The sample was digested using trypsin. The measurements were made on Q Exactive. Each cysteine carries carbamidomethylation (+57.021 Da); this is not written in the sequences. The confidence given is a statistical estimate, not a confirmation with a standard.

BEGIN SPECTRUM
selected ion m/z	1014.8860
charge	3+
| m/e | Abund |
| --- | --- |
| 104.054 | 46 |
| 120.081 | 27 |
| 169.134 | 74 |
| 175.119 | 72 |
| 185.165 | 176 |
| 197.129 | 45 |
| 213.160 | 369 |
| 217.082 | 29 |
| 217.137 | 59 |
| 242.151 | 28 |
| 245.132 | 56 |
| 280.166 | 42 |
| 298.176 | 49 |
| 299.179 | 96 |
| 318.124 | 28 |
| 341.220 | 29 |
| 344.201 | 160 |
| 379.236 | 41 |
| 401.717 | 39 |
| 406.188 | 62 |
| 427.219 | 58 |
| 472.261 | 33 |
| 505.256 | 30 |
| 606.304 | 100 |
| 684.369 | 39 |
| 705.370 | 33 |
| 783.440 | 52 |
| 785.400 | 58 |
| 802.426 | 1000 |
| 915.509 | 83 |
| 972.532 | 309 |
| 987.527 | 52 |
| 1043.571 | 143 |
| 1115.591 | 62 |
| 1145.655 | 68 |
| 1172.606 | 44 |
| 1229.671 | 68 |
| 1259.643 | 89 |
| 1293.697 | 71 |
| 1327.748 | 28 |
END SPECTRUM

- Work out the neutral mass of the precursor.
  Take the m/z, subtract 1.00728, multiply what remains by 3, and you get 3041.636 Da.

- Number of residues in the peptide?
  Number of residues: 29.

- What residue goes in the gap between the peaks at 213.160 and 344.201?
  The match is methionine (M): gap 131.041, residue mass 131.040.

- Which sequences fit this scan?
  {"VLMLGAGFVTRPTLDVLSEAGIPVTVACR": "99%"}

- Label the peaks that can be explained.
  802.426 [y7], 213.160 [b2], 972.532 [y9], 185.165 [a2], 344.201 [b3], 1043.571 [y10], 606.304 [y5], 1259.643 [y12], 915.509 [y8], 169.134 [int(PV-CO)], 175.119 [y1], 1293.697 [y25++], 1229.671 [y23++], 1145.655 [b11], 406.188 [y3], 217.137 [int(LM-CO)], 785.400 [y7-NH3], 427.219 [int(PTLD)], 245.132 [int(LM)], 298.176 [int(PVT)], 104.054 [imm M], 197.129 [int(PV)], 1172.606 [y11], 280.166 [int(PVT-H2O)], 401.717 [y7++], 705.370 [y6], 505.256 [y4], 217.082 [int(SE)], 242.151 [int(LGA)], 318.124 [y2-NH3], 120.081 [imm F]